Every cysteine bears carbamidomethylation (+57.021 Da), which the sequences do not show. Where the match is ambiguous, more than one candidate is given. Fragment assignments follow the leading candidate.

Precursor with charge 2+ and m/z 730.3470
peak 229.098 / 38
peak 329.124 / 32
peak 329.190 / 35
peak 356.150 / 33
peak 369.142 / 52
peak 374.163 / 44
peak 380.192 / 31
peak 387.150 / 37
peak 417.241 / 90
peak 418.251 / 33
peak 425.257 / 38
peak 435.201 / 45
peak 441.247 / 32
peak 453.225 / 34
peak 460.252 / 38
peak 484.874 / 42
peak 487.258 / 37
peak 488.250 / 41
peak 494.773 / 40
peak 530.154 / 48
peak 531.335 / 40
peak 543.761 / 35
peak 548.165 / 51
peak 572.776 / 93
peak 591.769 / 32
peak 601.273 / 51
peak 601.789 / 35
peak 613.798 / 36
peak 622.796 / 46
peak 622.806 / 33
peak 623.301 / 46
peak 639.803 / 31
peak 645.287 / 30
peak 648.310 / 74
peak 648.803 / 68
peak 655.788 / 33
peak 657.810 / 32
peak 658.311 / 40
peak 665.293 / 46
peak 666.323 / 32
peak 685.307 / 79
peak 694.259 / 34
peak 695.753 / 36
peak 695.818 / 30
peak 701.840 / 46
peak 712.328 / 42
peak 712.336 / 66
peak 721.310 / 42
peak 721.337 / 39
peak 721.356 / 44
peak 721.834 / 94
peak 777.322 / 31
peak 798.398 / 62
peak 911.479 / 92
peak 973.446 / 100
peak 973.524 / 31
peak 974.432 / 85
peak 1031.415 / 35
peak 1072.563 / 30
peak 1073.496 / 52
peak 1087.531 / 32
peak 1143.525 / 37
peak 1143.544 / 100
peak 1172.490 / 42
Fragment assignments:
973.45	y7
1143.54	y9
721.83	p-NH3++
417.24	y3
623.30	y10++ 13C
701.84	y12++
622.80	y10++
374.16	b5
1172.49	b11
658.31	y11-NH3++ 13C
721.34	p-H2O++
487.26	b6
613.80	y10-H2O++
543.76	y8++
356.15	b5-H2O
657.81	y11-NH3++
666.32	y11++
Top candidate: GASTGIY(ph)EALELR - 0.99
Modifications: phosphorylation on Y7
Molecular formula: C60H99N16O24P
Calculated monoisotopic mass: 1458.6756 Da
Precursor mass error: +2.7 ppm
Backbone bonds with an ion: 8 of 12
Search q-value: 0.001
Cleavage: one end was not made by the enzyme
Residues the ladder does not order: Y7-L10, L12-R13

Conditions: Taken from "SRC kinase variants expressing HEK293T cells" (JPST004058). Derived from Homo sapiens. Recorded for this sample: strain: HEK293T; material: cell lysate; extract: TiO2 phosphopeptide enrichment. The proteins were cleaved with trypsin.